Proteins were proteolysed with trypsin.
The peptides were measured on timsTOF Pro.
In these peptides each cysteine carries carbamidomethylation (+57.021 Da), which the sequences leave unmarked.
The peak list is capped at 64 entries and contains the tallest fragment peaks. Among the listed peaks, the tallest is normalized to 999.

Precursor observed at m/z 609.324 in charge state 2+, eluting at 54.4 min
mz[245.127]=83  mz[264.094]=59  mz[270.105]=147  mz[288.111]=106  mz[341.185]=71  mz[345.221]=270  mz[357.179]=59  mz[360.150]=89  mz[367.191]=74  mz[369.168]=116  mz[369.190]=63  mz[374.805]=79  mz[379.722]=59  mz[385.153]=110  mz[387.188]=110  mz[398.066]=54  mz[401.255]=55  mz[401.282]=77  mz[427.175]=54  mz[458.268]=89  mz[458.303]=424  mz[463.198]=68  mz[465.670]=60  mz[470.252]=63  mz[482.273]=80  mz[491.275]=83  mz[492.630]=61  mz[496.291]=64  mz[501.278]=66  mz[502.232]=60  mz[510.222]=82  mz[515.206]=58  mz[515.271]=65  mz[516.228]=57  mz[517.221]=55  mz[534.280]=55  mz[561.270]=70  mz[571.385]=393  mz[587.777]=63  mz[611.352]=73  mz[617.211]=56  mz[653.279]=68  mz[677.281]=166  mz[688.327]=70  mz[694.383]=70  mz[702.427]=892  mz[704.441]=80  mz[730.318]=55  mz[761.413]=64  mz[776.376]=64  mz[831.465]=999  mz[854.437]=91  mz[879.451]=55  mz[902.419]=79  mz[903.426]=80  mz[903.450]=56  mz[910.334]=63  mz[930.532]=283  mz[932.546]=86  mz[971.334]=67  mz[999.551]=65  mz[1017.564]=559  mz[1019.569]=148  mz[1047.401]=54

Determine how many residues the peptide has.
Number of residues: 11.

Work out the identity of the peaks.
  345.22 y3
  458.30 y4
  571.39 y5
  702.43 y6
  831.47 y7
  930.53 y8
  1017.56 y9
  516.23 b5
  999.55 y9-H2O
  270.11 b3-H2O
  369.17 b4-H2O
  245.13 internal ML

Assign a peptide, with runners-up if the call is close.
AESVEMLILGR, firm

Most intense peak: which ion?
At m/z 831.465: y7, corresponding to the last 7 residues (EMLILGR), charge 1+.

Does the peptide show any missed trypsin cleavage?
None present.